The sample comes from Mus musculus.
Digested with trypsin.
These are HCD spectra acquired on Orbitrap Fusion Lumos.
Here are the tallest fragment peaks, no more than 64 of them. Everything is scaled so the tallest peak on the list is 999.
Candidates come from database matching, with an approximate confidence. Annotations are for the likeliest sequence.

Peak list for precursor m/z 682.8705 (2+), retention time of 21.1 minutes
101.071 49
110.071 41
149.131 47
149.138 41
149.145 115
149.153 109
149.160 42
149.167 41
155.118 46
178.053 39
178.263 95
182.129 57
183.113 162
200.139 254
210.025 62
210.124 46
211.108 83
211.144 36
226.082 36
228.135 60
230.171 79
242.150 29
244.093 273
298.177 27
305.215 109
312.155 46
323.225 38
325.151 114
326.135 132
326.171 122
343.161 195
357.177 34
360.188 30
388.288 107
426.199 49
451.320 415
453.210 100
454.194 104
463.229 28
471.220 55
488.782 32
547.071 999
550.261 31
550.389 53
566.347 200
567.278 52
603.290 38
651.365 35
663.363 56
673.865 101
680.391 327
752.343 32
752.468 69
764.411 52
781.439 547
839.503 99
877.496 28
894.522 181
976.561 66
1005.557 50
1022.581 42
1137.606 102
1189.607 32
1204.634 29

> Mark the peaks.
y1 451.320 | y2 566.347 | y3 680.391 | y4 781.439 | y5 894.522 | y6 1022.581 | y7 1137.606 | b2 228.135 | b3 343.161 | b4 471.220 | y3-17 663.363 | y4-17 764.411 | y5-17 877.496 | y6-17 1005.557 | b2-18 210.124 | b2-17 211.108 | b3-18 325.151 | b3-17 326.135 | b4-18 453.210 | b4-17 454.194 | b5-17 567.278 | a1 101.071 | a2 200.139 | precursor-18^2+ 673.865 | int QL 242.150 | int DQ 244.093 | int DQL 357.177 | cleaved tag 305.215

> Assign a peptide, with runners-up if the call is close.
{"QVDQLTNDK(+304.21)": "near certain, 99%"}

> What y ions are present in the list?
y1, y2, y3, y4, y5, y6 and y7.

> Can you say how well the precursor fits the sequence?
The calculated m/z equals 682.8707; accordingly, the error equals -0.3 ppm.

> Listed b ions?
b2, b3 and b4.

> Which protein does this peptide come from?
Vimentin (Vim, P20152), residues 160 to 168.